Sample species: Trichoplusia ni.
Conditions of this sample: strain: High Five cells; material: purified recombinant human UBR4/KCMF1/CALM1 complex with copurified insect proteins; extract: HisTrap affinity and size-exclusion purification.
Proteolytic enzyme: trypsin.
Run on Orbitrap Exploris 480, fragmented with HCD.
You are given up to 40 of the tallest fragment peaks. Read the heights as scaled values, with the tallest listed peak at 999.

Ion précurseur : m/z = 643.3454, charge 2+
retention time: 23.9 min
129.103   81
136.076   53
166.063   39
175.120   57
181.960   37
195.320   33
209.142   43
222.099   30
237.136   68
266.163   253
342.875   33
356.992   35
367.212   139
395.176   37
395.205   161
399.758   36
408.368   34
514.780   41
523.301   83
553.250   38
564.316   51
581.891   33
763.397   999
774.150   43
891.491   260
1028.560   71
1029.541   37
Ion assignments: 175.120 -> y1, 763.397 -> y6, 891.491 -> y7, 1028.560 -> y8, 514.780 -> y8++, 564.316 -> y9++, 395.205 -> b4, 523.301 -> b5, 367.212 -> a4, 209.142 -> int. VH-CO, 237.136 -> int. VH, 266.163 -> int. HK
Likeliest peptide: SAVHKPIFC[Carbamidomethyl]AR
Match probability: 0.99
Runners-up: nothing close
PTMs: carbamidomethylation on C9
Error: +0.1 ppm
Intensity explained: 79%
Backbone bonds with an ion: 5 of 10
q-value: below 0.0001
Species: Trichoplusia ni
Residues whose order the peaks leave open: S1-A2, P6-A10